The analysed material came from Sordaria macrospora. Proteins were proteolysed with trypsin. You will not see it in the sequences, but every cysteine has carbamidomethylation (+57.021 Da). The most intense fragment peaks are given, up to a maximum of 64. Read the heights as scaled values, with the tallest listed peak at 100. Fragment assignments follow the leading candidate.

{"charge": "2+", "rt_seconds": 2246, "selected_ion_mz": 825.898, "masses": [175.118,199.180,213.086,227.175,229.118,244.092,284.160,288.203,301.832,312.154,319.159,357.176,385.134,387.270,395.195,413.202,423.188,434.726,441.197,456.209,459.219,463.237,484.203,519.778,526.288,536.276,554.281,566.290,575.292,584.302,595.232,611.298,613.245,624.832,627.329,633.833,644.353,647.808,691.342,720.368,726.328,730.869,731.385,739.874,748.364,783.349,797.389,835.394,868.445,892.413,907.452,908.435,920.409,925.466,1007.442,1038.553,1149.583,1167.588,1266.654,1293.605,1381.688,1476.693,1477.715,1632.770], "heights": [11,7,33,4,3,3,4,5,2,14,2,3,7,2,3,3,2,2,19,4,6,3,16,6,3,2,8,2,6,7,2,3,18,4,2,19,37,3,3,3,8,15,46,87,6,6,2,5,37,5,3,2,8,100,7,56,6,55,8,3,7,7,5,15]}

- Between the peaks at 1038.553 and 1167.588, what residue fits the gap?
  Delta = 129.035; match: glutamate (E) (residue mass 129.043).

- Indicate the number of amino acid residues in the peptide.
  The peptide has 15 residues.

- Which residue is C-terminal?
  R = arginine.

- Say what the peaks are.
  y(1) +R 175.118 | y(2) +I 288.203 | y(3) +V 387.270 | y(5) +PC 644.353 | y(6) +S 731.385 | y(7) +H 868.445 | y(7)(2+) 434.726 | y(8) +G 925.466 | y(8)(2+) 463.237 | y(9) +L 1038.553 | y(9)(2+) 519.778 | y(10) +E 1167.588 | y(10)(2+) 584.302 | y(11) +V 1266.654 | y(11)(2+) 633.833 | y(12) +D 1381.688 | y(12)(2+) 691.342 | y(13)(2+) +P 739.874 | y(14)(2+) +D 797.389 | b(4) 385.134 | b(5) +V 484.203 | b(6) +E 613.245 | b(7) +L 726.328 | b(8) +G 783.349 | b(9) +H 920.409 | b(10) +S 1007.442 | y(5)-17 627.329 | y(8)-18 907.452 | y(8)-17 908.435 | y(10)-18 1149.583 | y(10)-18(2+) 575.292 | y(11)-18(2+) 624.832 | y(13)-18(2+) 730.869 | b(6)-18 595.232 | a(5) 456.209 | a(9) 892.413 | int. DP 213.086 | int. VE 229.118 | int. PDV 312.154 | int. PDVE 441.197 | int. PDVEL 554.281

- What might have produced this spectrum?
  {"GDPDVELGHSPCVIR": "confident, 99%"}